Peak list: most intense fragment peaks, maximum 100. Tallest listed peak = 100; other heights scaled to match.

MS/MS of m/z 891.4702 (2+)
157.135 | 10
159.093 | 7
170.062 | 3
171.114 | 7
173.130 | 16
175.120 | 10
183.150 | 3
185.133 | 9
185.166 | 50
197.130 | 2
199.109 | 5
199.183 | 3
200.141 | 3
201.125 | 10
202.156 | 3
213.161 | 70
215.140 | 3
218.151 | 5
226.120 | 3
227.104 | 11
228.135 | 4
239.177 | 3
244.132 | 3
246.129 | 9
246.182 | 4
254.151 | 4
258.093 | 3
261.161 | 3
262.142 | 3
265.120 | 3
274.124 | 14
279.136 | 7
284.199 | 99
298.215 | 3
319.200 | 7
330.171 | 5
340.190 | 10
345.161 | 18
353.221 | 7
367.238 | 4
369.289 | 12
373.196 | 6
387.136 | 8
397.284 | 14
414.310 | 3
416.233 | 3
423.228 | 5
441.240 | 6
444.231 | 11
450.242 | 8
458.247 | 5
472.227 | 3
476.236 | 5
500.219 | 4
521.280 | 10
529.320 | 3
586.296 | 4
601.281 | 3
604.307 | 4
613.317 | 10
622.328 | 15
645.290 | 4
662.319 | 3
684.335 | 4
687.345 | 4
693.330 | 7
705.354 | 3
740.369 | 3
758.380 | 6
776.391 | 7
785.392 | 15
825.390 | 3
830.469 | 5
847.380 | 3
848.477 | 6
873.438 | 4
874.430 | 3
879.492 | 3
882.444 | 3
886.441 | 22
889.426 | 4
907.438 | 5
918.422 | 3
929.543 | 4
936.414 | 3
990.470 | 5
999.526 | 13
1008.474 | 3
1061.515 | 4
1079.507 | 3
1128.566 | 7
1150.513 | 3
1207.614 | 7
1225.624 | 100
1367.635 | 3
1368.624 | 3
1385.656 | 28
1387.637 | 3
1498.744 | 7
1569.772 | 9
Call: IVALC(+57.02)PELTYTAMTAK (very high)
PTMs: carbamidomethylation on C5
Formula: C79H132N18O24S2
Organism: Bombyx mori
Fragment assignments: 171.114 (int(VA)), 185.166 (a(2)), 197.130 (int(LT-H2O)), 199.109 (int(PE-CO)), 200.141 (y(2)-H2O), 201.125 (y(2)-NH3), 213.161 (b(2)), 215.140 (int(LT)), 218.151 (y(2)), 227.104 (int(PE)), 246.129 (int(LC(+57.02)-CO)), 258.093 (int(C(+57.02)P)), 265.120 (int(TY)), 274.124 (int(LC(+57.02))), 284.199 (b(3)), 319.200 (y(3)), 340.190 (int(PEL)), 345.161 (int(ALC(+57.02))), 369.289 (a(4)), 387.136 (int(C(+57.02)PE)), 397.284 (b(4)), 441.240 (int(PELT)), 444.231 (int(VALC(+57.02))), 450.242 (y(4)), 500.219 (int(LC(+57.02)PE)), 521.280 (y(5)), 604.307 (int(PELTY)), 613.317 (y(11)²⁺), 622.328 (y(6)), 693.330 (y(12)²⁺), 705.354 (int(PELTYT)), 776.391 (y(14)-H2O²⁺), 785.392 (y(7)), 886.441 (y(8)), 999.526 (y(9)), 1128.566 (y(10)), 1207.614 (y(11)-H2O), 1225.624 (y(11)), 1367.635 (y(12)-H2O), 1368.624 (y(12)-NH3), 1385.656 (y(12)), 1498.744 (y(13)), 1569.772 (y(14))

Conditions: Organism of origin: Bombyx mori. The proteins underwent trypsin digestion. Which instrument and fragmentation? Orbitrap Exploris 480 and HCD.